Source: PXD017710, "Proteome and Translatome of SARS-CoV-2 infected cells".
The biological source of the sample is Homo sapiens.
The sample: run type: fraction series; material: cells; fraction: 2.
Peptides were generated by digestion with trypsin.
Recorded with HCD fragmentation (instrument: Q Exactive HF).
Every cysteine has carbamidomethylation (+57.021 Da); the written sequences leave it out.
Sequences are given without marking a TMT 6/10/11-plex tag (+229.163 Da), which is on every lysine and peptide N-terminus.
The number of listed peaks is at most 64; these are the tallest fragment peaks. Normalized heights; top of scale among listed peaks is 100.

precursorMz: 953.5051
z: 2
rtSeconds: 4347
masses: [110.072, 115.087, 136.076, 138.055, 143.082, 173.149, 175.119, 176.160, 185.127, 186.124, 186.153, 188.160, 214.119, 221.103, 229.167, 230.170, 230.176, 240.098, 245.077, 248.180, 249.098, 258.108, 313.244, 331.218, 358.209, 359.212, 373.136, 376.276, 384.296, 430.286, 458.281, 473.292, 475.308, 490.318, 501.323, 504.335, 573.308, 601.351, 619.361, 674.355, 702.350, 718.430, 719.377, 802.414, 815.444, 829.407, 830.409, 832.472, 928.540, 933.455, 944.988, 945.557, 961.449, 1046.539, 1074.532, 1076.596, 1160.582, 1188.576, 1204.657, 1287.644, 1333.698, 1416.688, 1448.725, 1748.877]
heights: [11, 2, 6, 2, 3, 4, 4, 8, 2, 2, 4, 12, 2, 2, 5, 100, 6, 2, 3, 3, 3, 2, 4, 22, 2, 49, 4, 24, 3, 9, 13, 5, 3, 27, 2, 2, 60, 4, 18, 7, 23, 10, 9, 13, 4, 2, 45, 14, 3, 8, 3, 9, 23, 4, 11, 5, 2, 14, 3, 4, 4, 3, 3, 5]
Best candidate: EVDEQMLNVQ(deam)NK
Conf.: confident
PTMs: deamidation on Q10; Intensity explained: 83%; Backbone bonds with an ion: 11 of 11; Precursor neutral mass: 1904.996 Da; Residues whose order the peaks leave open: none
Assigned peaks: 186.124 int NV-CO | 214.119 int NV | 230.170 intact tag | 240.098 int EQ-H2O | 245.077 int DE | 258.108 int EQ | 331.218 a1 | 359.212 b1 | 373.136 int DEQ | 376.276 y1 | 430.286 a2 | 458.281 b2 | 473.292 y2-NH3 | 490.318 y2 | 573.308 b3 | 601.351 y3-H2O | 619.361 y3 | 674.355 a4 | 702.350 b4 | 718.430 y4 | 802.414 a5 | 815.444 y5-NH3 | 830.409 b5 | 832.472 y5 | 933.455 a6 | 944.988 p-NH3^2 | 945.557 y6 | 961.449 b6 | 1046.539 a7 | 1074.532 b7 | 1076.596 y7 | 1160.582 a8 | 1188.576 b8 | 1204.657 y8 | 1287.644 b9 | 1333.698 y9 | 1416.688 b10 | 1448.725 y10